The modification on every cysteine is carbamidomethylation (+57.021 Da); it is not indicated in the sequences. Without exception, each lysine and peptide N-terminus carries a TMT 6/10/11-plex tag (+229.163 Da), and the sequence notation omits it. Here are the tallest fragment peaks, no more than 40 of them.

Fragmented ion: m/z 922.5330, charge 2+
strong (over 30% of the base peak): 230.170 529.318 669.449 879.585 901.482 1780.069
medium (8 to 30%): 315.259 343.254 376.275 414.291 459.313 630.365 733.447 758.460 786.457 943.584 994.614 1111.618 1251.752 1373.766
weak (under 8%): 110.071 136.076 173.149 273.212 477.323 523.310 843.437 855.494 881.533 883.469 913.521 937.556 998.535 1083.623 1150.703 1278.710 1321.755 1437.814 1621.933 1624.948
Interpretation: IADTGVDPLPLM(ox)K (very strong, 99%)
Mods: oxidation on M12
Formula: C77[13C]8H144N16[15N]2O24S
Explained intensity: 78%
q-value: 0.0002
Measured neutral mass: 1843.051 Da
Order not shown by the fragments: G5-V6, P10-L11
Peak annotations: 230.170 whole tag, 315.259 a1+, 343.254 b1+, 376.275 y1+, 414.291 b2+, 459.313 y2-CH4SO+, 523.310 y2+, 529.318 b3+, 630.365 b4+, 669.449 y4-CH4SO+, 733.447 y4+, 758.460 a6+, 786.457 b6+, 879.585 y6-CH4SO+, 883.469 b7-H2O+, 901.482 b7+, 913.521 parent-H2O++, 943.584 y6+, 994.614 y7-CH4SO+, 998.535 b8+, 1083.623 a9+, 1111.618 b9+, 1150.703 y9-CH4SO+, 1251.752 y10-CH4SO+, 1321.755 b11+, 1437.814 y12-CH4SO+

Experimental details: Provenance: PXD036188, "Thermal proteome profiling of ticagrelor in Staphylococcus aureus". Sample species: Staphylococcus aureus. Experimental condition: tmt mix: ticagrelor doses and temperatures (2D thermal proteome profiling). The enzyme used for digestion was trypsin. Mass spectrometer used: Q Exactive.